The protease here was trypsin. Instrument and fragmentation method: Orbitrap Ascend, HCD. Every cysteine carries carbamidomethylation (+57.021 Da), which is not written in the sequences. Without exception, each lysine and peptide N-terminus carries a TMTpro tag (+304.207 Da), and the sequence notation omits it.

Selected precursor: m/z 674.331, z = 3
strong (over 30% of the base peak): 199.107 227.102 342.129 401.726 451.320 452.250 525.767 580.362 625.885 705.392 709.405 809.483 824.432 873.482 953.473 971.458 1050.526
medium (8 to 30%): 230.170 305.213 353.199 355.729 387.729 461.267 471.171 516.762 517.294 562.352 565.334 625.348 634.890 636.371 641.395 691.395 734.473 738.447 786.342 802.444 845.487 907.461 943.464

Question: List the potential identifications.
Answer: M[Oxidation]LAS[Phospho]PAPEDEEK (confident, 99%)

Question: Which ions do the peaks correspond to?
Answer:
y_6 2+	525.767
y_4	824.432
b_4-H3PO4	705.392
y_1	451.320
b_6-H3PO4	873.482
y_6	1050.526
int. PE-CO	199.107
y_2	580.362
int. PED	342.129
int. PE	227.102
b_6	971.458
b_1	452.250
y_5	953.473
y_3	709.405
y_2-H2O	562.352
b_2	565.334
y_6-H2O 2+	516.762
b_3	636.371
int. PEDE	471.171
b_5-H3PO4	802.444
a_6	943.464
cleaved tag	305.213
b_6-CH4SO	907.461
y_3-H2O	691.395